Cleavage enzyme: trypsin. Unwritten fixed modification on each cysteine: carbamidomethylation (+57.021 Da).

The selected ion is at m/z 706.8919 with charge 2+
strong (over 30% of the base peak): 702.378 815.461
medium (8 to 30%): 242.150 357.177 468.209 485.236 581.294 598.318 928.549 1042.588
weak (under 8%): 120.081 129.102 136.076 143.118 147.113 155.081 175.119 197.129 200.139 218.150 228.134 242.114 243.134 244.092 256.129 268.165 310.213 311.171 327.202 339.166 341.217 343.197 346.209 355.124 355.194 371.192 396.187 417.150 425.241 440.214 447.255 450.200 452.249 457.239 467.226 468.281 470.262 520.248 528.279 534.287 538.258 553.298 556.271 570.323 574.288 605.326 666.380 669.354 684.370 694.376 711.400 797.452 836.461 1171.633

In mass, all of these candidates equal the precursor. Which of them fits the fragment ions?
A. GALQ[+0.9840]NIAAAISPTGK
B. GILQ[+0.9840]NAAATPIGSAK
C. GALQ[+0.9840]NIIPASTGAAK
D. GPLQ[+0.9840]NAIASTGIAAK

C, sequence GALQ[+0.9840]NIIPASTGAAK.

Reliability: very strong, 99%
Identified fragments: 147.113 -> y1; 218.150 -> y2; 346.209 -> y4; 447.255 -> y5; 534.287 -> y6; 605.326 -> y7; 702.378 -> y8; 815.461 -> y9; 928.549 -> y10; 1042.588 -> y11; 1171.633 -> y12; 242.150 -> b3; 371.192 -> b4; 485.236 -> b5; 598.318 -> b6; 711.400 -> b7; 129.102 -> y1-H2O; 200.139 -> y2-H2O; 684.370 -> y8-H2O; 797.452 -> y9-H2O; 467.226 -> b5-H2O; 468.209 -> b5-NH3; 581.294 -> b6-NH3; 694.376 -> b7-NH3; 343.197 -> a4; 457.239 -> a5; 570.323 -> a6; 228.134 -> NI internal; 243.134 -> LQ[+0.9840] internal; 244.092 -> Q[+0.9840]N internal; 256.129 -> PAS internal; 341.217 -> NII internal; 357.177 -> LQ[+0.9840]N internal; 470.262 -> LQ[+0.9840]NI internal